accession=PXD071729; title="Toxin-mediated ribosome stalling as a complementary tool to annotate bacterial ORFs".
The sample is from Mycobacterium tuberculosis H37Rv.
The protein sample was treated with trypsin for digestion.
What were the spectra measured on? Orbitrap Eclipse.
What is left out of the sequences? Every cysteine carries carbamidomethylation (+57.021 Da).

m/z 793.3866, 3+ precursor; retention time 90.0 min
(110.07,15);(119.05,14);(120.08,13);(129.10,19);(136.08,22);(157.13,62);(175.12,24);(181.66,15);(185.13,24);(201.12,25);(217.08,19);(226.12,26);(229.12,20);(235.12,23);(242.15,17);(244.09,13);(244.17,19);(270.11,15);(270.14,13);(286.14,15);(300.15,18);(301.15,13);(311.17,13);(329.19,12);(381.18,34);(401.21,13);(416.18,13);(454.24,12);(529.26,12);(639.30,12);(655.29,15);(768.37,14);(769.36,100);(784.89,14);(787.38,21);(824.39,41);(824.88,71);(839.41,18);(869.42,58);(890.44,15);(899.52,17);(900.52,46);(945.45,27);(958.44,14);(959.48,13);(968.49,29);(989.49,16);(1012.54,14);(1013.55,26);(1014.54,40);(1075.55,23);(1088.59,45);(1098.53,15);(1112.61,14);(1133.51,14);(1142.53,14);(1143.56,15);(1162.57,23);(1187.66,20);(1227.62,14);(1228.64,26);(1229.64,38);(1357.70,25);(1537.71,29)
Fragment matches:
| m/z | ion |
|---|---|
| 175.12 | y1 +R |
| 655.29 | y5 |
| 768.37 | y6 +L |
| 869.42 | y7 +T |
| 968.49 | y8 +V |
| 1162.57 | y10 +GH |
| 639.30 | y11²⁺ +D |
| 1537.71 | y13 +PY |
| 769.36 | y13²⁺ |
| 989.49 | y17²⁺ |
| 185.13 | b2 +AI |
| 300.15 | b3 +D |
| 401.21 | b4 +T |
| 824.39 | y14-H2O²⁺ |
| 824.88 | y14-NH3²⁺ |
| 945.45 | y16-NH3²⁺ |
| 454.24 | b5-H2O |
| 157.13 | a2 |
| 787.38 | p-H2O³⁺ |
| 201.12 | internal VT |
| 217.08 | internal DT |
| 226.12 | internal QP |
| 229.12 | internal ID |
| 242.15 | internal QI |
| 301.15 | internal TAQ |
| 416.18 | internal DTAQ |
| 110.07 | Imm-H |
| 136.08 | Imm-Y |
Peptide call: AIDTAQIQPYDGHVTLYMADR, probability 0.99
Calculated mass: 2377.1372 Da; Explained intensity: 52%; From protein: Polyketide synthase Pks13 (pks13, I6X8D2); Species: Mycobacterium tuberculosis; Residues whose order the peaks leave open: A1-I2, A5-Q8, P9-Y10, G12-H13, Y17-D20